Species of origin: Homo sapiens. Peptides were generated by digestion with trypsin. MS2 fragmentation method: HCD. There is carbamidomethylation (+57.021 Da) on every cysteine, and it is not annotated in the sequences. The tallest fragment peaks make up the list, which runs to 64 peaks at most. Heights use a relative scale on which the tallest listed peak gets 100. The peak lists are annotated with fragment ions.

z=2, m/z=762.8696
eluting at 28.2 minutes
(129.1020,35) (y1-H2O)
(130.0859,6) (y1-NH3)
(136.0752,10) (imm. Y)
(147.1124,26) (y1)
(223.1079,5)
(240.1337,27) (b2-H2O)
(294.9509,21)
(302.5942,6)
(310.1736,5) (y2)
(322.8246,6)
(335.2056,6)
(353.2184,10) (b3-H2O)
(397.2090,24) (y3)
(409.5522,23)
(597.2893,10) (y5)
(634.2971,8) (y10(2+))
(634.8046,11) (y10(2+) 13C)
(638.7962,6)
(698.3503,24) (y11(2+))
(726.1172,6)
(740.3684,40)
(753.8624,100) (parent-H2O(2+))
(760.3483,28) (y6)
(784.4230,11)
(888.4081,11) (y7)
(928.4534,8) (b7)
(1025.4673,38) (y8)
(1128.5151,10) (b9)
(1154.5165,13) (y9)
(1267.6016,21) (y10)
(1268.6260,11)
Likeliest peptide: EKLEHQYAQ(deam)SYK (confidence 99%)
Chemical formula: C68H101N17O23 | Share of listed intensity explained: 75% | Cleavages seen: 10 of 11